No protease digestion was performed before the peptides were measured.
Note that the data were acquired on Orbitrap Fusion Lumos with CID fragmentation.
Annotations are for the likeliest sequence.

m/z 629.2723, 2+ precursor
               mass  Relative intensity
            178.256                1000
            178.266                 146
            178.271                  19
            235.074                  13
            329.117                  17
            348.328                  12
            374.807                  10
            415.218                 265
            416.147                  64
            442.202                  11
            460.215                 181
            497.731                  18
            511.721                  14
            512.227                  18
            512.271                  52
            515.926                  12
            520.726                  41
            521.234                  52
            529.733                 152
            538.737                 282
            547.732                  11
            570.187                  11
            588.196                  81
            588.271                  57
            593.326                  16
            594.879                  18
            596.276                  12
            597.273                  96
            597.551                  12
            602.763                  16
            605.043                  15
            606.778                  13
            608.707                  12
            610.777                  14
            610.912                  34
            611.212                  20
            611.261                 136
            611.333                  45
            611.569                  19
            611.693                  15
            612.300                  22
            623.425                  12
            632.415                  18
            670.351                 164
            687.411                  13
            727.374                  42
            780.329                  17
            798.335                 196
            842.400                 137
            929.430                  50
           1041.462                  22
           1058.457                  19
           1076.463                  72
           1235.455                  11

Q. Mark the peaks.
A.
329.12,y2+ +M(+15.99)Y
416.15,y3+ +S
588.20,y5+ +GD
798.34,y7+ +PL
1041.46,y9+ +SR
521.23,y9++
460.22,b4+
670.35,b6+ +PL
727.37,b7+ +G
842.40,b8+ +D
929.43,b9+ +S
1076.46,b10+ +M(+15.99)
538.74,b10++
570.19,y5-H2O+
780.33,y7-H2O+
512.23,y9-H2O++
442.20,b4-H2O+
1058.46,b10-H2O+
529.73,b10-H2O++
597.27,precursor-CH4SO++
235.07,int(SM(+15.99))

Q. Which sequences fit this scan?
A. DTSRPLGDSM(+15.99)Y (prob. 0.99)

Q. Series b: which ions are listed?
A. b4, b6, b7, b8, b9 and b10.

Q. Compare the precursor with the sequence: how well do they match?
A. The theoretical m/z is 629.2744, which gives an error of -3.4 ppm.

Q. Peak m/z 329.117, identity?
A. What appears at m/z 329.117 is y2+, namely the last 2 residues (MY), charge 1+.

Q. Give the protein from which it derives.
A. Next to BRCA1 gene 1 protein (NBR1, Q14596), residues 741 to 751.